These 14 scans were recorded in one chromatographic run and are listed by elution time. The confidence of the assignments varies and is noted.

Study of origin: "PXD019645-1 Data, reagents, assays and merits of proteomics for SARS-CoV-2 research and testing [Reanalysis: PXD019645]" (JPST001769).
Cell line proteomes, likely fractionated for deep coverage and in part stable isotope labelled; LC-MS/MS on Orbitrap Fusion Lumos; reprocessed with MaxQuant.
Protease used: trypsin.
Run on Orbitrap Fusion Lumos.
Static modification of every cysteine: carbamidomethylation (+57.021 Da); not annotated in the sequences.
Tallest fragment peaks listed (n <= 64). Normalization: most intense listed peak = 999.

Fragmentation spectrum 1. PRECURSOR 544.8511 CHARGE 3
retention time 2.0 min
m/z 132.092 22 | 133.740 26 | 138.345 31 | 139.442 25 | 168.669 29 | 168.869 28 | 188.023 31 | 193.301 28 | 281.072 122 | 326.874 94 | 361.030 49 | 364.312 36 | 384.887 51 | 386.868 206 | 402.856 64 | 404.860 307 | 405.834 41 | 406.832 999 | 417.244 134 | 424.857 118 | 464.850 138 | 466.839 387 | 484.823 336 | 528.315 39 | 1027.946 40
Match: not identified
Observed mass: 1631.531 Da

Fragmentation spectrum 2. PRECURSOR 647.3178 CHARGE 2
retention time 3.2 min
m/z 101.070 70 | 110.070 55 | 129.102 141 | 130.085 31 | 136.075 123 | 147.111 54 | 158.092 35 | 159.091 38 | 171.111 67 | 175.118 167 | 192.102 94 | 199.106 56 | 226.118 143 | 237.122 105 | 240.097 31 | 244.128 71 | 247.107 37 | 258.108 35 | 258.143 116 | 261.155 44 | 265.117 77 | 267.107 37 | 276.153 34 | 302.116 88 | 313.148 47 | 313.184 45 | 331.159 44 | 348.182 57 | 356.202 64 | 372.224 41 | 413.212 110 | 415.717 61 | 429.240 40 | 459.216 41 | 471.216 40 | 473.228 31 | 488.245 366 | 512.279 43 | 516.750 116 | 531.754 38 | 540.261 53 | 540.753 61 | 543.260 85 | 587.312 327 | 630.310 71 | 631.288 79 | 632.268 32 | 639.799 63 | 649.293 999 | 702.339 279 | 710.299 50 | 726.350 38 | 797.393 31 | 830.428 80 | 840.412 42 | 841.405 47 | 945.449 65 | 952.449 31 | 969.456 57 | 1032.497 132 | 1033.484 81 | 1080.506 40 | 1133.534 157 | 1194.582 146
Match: no reliable match
Observed mass: 1292.621 Da

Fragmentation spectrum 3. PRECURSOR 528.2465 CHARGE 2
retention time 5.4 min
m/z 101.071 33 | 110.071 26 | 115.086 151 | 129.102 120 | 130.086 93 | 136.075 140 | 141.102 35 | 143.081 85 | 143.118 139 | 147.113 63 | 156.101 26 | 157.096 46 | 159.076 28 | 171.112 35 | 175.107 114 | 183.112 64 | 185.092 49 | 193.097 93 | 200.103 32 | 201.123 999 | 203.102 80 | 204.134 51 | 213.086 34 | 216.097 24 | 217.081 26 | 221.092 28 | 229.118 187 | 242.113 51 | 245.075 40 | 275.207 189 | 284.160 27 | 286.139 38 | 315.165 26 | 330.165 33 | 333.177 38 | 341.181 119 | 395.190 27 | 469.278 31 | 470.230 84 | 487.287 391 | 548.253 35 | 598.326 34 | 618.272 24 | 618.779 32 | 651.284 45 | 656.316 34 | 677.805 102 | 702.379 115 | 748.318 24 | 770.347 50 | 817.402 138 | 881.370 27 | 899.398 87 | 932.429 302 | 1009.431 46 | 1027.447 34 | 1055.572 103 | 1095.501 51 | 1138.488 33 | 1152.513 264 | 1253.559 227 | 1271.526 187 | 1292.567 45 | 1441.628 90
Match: unknown
Observed mass: 1054.478 Da

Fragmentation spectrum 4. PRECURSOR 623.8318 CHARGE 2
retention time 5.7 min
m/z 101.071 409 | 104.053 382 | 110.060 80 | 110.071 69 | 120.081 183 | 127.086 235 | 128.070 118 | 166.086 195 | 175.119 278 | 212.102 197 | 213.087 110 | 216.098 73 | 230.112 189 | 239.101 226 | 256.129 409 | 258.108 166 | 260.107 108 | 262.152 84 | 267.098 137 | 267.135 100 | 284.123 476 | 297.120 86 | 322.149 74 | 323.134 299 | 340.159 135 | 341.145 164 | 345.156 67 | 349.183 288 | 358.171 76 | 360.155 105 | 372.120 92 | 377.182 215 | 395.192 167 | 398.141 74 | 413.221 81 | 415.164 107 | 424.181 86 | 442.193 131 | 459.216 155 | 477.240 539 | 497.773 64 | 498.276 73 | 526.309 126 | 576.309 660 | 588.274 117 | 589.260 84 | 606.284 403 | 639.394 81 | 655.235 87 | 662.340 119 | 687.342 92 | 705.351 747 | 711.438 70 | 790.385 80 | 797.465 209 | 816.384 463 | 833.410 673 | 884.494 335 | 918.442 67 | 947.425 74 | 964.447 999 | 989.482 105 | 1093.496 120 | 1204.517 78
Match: FSQSSALITHR [85%]
Modifications: none | Chemical formula: C54H87N17O17 | Observed mass: 1245.649 Da | Residues whose order the peaks leave open: F1-Q3, S5-A6, T9-H10
Fragment annotation:
- 101.071: Q immonium
- 884.494: y8
- 175.119: y1
- 797.465: y7
- 120.081: F immonium
- 526.309: y4
- 639.394: y5
- 413.221: y3
- 498.276: y9-H2O++ 13C
- 110.071: H immonium
- 345.156: b3-H2O
- 497.773: y9-H2O++

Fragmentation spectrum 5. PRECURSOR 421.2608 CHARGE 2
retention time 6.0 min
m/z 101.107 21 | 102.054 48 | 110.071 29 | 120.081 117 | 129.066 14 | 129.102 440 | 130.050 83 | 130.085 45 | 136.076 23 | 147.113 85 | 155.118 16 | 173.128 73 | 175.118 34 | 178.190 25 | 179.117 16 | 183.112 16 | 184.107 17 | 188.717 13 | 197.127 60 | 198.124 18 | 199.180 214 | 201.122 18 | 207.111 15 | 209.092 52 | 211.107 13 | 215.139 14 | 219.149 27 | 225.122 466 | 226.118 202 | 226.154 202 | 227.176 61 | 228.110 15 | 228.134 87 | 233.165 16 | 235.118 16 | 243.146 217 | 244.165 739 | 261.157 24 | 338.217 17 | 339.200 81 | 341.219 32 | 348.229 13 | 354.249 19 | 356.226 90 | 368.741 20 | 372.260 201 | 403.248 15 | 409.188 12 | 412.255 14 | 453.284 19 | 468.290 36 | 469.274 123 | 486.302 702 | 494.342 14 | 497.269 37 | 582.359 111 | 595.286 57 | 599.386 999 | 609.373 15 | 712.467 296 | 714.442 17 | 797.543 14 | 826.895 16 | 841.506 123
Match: unknown
Observed mass: 840.507 Da

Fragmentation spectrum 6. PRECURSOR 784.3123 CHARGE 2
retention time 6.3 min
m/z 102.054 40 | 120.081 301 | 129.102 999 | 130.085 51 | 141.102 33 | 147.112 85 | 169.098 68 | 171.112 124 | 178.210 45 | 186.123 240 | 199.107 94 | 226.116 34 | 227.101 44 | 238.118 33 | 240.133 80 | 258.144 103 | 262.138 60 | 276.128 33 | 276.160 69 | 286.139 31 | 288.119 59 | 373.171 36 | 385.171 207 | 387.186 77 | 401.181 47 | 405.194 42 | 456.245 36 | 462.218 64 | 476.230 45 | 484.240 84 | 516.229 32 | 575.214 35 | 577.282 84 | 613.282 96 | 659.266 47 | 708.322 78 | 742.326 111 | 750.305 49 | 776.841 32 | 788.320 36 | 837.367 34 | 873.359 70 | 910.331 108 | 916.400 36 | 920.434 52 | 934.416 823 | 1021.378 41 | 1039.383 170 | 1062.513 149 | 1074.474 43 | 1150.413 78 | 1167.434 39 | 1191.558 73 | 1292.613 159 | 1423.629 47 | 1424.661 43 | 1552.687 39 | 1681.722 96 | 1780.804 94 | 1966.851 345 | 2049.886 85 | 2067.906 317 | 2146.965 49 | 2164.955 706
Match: no confident match
Observed mass: 1566.610 Da

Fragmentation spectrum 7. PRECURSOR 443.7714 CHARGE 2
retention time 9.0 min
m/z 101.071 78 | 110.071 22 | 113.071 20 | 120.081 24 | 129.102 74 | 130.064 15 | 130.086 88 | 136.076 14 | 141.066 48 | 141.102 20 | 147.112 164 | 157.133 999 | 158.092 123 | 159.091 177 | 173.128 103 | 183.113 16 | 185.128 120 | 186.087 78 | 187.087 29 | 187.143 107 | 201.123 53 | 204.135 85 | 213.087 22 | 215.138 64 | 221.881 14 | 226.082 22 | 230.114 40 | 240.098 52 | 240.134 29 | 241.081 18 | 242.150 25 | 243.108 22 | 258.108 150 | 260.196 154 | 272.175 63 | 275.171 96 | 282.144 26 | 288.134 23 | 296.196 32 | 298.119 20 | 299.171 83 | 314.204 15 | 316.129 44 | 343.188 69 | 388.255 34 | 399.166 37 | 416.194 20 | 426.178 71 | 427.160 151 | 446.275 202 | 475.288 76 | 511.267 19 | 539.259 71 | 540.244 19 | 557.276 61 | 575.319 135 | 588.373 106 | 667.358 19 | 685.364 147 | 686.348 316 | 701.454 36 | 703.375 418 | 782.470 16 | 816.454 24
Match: QGLLSLQK [90%]
Modifications: none | Chemical formula: C39H71N11O12 | Observed mass: 885.528 Da | Residues whose order the peaks leave open: Q1-G2
Fragment annotation:
- 147.112: y1
- 158.092: a2
- 588.373: y5
- 275.171: y2
- 130.086: y1-NH3
- 299.171: b3
- 101.071: a1
- 186.087: b2
- 475.288: y4
- 129.102: y1-H2O
- 701.454: y6
- 388.255: y3
- 282.144: b3-NH3

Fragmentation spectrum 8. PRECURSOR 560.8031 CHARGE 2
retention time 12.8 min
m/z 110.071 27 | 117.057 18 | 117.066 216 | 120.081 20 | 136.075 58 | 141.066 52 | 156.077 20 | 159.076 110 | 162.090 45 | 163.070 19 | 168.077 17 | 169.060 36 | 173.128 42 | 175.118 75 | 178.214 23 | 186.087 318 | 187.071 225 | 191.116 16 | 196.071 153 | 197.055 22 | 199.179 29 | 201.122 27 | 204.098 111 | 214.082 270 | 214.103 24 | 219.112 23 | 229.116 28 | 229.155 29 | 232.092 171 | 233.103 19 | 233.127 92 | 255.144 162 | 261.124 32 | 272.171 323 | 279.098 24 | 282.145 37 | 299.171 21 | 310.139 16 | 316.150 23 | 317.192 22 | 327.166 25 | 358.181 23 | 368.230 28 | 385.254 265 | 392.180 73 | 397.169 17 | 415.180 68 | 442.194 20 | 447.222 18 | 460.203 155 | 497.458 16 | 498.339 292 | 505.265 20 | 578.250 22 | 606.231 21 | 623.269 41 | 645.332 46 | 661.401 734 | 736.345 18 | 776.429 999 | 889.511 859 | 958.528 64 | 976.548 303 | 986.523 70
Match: unassigned
Observed mass: 1119.592 Da

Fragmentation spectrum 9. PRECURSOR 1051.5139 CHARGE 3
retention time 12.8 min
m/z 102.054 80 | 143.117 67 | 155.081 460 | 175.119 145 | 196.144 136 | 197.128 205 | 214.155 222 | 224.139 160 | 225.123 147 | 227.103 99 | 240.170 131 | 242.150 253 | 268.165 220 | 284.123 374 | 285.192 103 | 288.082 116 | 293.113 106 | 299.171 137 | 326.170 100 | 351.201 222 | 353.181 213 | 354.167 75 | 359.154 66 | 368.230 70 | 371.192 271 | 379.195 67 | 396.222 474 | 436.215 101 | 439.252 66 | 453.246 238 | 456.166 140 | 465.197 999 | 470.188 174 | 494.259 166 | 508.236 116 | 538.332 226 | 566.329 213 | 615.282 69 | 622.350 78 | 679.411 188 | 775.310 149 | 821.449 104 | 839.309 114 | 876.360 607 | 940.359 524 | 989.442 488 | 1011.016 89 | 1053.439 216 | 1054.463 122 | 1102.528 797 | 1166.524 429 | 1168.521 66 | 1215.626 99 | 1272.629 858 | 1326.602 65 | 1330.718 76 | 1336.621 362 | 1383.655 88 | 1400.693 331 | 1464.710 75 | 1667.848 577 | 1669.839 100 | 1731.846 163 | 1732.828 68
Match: MEDPGSVLSTACGTPGYVAPEVLAQKPYSK [60%]
Observed mass: 3151.520 Da
Fragment annotation:
- 494.259: y4
- 821.449: y7
- 102.054: E immonium
- 622.350: y5
- 1330.718: y12
- 379.195: y3-H2O

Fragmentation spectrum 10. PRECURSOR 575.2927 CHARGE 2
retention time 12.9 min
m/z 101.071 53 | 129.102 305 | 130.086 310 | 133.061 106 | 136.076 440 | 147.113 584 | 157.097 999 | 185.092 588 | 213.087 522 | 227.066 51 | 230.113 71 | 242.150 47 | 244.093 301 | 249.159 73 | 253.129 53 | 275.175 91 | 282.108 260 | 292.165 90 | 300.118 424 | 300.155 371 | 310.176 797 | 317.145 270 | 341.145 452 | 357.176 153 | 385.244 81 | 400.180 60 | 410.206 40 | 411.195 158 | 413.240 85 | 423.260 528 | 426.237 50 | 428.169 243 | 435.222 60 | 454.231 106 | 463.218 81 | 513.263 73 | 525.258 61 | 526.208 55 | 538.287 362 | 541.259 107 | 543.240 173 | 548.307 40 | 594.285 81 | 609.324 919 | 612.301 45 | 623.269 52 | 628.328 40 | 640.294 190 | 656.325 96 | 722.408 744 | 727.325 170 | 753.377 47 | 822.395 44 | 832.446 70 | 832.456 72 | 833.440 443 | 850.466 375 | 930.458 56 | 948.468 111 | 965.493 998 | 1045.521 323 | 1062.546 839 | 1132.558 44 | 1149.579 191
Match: QSTCIHIYK [40%]
Observed mass: 1148.571 Da
Fragment annotation:
- 310.176: y2
- 147.113: y1
- 423.260: y3
- 833.440: y6
- 136.076: Y immonium
- 300.118: b3-NH3
- 130.086: y1-NH3
- 129.102: y1-H2O
- 317.145: b3
- 727.325: b6
- 292.165: y2-H2O
- 101.071: a1
- 822.395: b7-H2O

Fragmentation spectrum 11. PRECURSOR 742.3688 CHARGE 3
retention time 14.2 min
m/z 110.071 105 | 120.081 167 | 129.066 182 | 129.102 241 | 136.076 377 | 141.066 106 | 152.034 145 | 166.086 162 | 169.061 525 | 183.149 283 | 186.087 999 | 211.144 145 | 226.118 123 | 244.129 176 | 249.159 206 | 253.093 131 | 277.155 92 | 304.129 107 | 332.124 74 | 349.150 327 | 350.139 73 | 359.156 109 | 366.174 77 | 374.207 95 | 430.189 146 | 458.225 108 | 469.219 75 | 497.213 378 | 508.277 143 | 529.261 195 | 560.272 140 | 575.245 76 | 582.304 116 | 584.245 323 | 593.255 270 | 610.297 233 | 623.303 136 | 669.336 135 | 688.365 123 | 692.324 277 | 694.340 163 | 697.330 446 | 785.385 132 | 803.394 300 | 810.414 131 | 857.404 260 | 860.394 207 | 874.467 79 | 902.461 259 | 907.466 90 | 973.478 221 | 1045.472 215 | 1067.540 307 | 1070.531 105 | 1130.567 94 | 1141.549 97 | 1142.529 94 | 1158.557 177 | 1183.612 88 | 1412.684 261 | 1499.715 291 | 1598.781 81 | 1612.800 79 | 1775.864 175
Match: none found
Observed mass: 2224.085 Da

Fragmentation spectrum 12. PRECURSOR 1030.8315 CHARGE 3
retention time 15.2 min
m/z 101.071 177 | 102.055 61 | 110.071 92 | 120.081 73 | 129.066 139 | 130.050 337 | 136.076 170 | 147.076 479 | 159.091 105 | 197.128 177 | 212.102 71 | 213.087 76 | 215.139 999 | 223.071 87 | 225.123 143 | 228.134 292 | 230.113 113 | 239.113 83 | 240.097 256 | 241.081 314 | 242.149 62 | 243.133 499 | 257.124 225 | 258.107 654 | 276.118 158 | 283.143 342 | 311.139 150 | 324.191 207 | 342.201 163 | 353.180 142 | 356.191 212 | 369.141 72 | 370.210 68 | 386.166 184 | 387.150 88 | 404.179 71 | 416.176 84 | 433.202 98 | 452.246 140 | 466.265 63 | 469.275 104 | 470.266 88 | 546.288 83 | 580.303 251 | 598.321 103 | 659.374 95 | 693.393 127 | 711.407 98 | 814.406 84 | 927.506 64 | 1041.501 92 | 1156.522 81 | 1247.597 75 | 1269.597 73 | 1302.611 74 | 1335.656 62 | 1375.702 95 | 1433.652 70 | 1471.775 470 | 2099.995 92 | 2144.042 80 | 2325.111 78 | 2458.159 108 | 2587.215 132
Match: EIVQQLIDEYHAATRPDYISWGTQEQ [90%]
Modifications: none | Chemical formula: C137H204N36O46 | Observed mass: 3089.473 Da | Residues whose order the peaks leave open: E1-I2, I7-T23
Fragment annotation:
- 215.139: a2
- 258.107: y2-H2O
- 243.133: b2
- 147.076: y1
- 130.050: y1-NH3
- 228.134: internal VQ
- 580.303: b5-H2O
- 257.124: internal QQ
- 356.191: internal VQQ
- 324.191: b3-H2O
- 386.166: y3-H2O
- 101.071: Q immonium
- 136.076: Y immonium
- 342.201: b3
- 276.118: y2
- 225.123: b2-H2O
- 452.246: b4-H2O
- 129.066: y1-H2O
- 693.393: b6-H2O
- 230.113: internal TQ
- 159.091: W immonium
- 469.275: internal IVQQ
- 598.321: b5
- 711.407: b6
- 110.071: H immonium
- 470.266: b4
- 387.150: y3-NH3
- 416.176: internal GTQE
- 2325.111: b20-H2O
- 213.087: internal PD
- 1302.611: y22-NH3++
- 404.179: y3
- 212.102: internal TQ-H2O
- 370.210: internal QQL
- 242.149: internal QL
- 1335.656: b23-NH3++
- 102.055: a1

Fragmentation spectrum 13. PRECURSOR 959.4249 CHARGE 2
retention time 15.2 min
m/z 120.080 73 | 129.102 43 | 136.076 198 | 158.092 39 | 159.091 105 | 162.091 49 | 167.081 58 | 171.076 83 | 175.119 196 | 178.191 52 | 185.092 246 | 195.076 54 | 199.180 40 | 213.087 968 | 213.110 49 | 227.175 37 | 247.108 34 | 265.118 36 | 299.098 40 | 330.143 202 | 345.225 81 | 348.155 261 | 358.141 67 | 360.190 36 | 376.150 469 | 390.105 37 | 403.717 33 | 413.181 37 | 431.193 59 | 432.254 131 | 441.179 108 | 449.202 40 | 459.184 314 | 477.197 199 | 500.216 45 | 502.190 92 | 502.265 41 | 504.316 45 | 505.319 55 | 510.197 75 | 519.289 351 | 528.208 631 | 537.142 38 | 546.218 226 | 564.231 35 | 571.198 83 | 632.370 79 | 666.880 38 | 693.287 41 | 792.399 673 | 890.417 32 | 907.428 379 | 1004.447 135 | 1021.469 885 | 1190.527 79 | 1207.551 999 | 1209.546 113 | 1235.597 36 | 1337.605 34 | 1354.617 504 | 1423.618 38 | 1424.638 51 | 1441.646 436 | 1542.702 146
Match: unknown
Observed mass: 1916.835 Da

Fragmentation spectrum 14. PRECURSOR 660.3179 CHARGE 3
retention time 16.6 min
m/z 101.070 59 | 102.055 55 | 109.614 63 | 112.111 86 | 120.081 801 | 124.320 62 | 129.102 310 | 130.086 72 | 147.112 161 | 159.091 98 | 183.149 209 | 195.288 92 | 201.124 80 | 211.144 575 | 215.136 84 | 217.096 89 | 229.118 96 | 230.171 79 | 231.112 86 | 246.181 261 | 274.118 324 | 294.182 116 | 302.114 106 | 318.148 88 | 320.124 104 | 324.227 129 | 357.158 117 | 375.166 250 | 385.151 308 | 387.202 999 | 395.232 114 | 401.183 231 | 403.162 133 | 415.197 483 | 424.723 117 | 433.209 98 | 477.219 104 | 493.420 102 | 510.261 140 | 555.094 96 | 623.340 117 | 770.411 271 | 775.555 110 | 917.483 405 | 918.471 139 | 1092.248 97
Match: unassigned
Observed mass: 1977.932 Da